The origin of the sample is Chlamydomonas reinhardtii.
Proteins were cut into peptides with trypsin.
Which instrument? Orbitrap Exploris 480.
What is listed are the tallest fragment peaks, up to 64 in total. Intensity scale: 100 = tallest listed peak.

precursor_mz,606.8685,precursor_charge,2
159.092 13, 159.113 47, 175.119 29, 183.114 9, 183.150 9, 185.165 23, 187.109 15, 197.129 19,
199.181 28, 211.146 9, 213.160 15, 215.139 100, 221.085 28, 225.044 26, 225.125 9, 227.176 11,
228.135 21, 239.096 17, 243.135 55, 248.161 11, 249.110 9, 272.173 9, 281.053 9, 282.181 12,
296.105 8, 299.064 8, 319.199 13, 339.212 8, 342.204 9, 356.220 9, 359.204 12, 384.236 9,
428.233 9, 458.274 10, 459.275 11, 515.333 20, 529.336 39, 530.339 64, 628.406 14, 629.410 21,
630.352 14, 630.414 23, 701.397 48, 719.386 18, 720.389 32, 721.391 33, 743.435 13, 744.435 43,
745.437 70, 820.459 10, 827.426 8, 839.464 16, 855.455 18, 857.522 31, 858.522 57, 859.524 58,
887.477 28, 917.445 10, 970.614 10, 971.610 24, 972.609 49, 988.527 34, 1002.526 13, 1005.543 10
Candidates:
  EIIIDVPLATK isolated at M+1 - strong
  LEILQSILQR - very weak
More than one peptide fits the precursor and some of the fragments.
Modifications: none; Formula: C56H98N12O17; Calculated monoisotopic mass: 1210.7173 Da; Cleavages seen: 7 of 10; Residues the ladder does not order: E1-I2, P7-L8, T10-K11
Fragment ions (first sequence):
215.14 → a2
530.34 → y5 iso1
243.14 → b2
744.44 → y7 iso1
529.34 → y5
629.41 → y6 iso1
628.41 → y6
319.20 → y3
743.44 → y7
248.16 → y2
356.22 → b3
225.13 → b2-H2O